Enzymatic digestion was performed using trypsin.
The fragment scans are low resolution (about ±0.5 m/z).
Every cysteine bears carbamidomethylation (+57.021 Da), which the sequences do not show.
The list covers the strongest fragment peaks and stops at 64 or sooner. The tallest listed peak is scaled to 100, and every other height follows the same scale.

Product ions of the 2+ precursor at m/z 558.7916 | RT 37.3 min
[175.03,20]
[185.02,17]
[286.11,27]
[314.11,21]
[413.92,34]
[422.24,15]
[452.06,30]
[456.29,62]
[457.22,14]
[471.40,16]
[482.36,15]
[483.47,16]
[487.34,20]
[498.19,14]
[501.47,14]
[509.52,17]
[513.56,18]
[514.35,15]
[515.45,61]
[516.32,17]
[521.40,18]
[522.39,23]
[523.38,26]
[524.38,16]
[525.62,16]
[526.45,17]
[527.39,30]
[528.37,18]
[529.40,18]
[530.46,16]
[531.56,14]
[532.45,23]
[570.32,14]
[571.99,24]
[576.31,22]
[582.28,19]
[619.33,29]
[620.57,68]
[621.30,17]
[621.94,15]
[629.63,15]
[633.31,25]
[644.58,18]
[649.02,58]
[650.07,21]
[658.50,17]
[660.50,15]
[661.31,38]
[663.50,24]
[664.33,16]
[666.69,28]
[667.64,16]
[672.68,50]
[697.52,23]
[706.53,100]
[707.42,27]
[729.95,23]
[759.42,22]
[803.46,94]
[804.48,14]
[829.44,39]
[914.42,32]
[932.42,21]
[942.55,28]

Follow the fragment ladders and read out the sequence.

Neutral mass 1115.569 Da (precursor m/z 558.7916, 2+).

Take water plus a proton (19.018) as the start and read the y series from the C-terminus:
y1 175.03: +156.01 = R
y? 456.29: +281.26 = residues left unassigned
y? 619.33: +163.04 = Y
y? 706.53: +87.20 = S
y? 803.46: +96.93 = P
y? 932.42: +128.96 = E
Beyond the last y ion, up to the whole peptide (MH+): 184.16 = maybe A + L/I, or P + S; order not shown

b ions: N-terminus first, starting mass one proton (1.007):
b? 185.02: +184.01 = maybe A + L/I, or P + S; order not shown
b? 314.11: +129.09 = E
b? 498.19: +184.08 = maybe A + L/I, or P + S; order not shown
b? 661.31: +163.12 = Y
b? 829.44: +168.13 = maybe A + P; order not shown
b? 942.55: +113.11 = L/I
Remaining mass between the last b ion and MH+ - H2O: 156.02 = R

Together the steps give (184.01 Da)EPSY(168.13 Da)LR, with each open stretch written as its mass. Each L may be isoleucine.

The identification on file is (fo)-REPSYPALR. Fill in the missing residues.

Gap 184.01 -> (fo)-R (184.096)
Gap 168.13 -> PA (168.090)
Peptide mass: 1115.572 Da (calculated).

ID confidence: 0.85
Identified fragments:
ion	m/z
y1	175.03
b1	185.02
a2	286.11
b2	314.11
y4	456.29
y4 M+1	457.22
b4	498.19
y5	619.33
b5	661.31
y6	706.53
y6 M+1	707.42
y7	803.46
y7 M+1	804.48
b7	829.44
y8	932.42
b8	942.55